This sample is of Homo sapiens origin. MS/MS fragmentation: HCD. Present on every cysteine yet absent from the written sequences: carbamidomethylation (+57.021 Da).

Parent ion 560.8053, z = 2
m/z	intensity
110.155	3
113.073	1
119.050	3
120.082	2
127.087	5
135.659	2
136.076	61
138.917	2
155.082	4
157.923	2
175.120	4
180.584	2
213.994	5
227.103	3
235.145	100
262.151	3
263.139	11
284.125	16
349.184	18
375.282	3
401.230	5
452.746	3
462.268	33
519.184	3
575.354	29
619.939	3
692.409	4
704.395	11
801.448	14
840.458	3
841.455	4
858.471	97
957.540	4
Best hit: YVGPEILSSR - firm
Calculated monoisotopic mass: 1119.5924 Da
Precursor mass error: +3.2 ppm
Cleavages seen: 9 of 9
Protein match: Tribbles homolog 3 (TRIB3, Q96RU7)
Measured neutral mass: 1119.596 Da
Order taken from the database: none
Fragment annotation:
110.155	3	?
113.073	1	?
119.050	3	?
120.082	2	?
127.087	5	internal GP-CO
135.659	2	?
136.076	61	imm(Y)
138.917	2	?
155.082	4	internal GP
157.923	2	?
175.120	4	y1
180.584	2	?
213.994	5	?
227.103	3	internal PE
235.145	100	a2
262.151	3	y2
263.139	11	b2
284.125	16	internal GPE
349.184	18	y3
375.282	3	?
401.230	5	y7 2+
452.746	3	?
462.268	33	y4
519.184	3	?
575.354	29	y5
619.939	3	?
692.409	4	?
704.395	11	y6
801.448	14	y7
840.458	3	y8-H2O
841.455	4	b8-H2O
858.471	97	y8
957.540	4	y9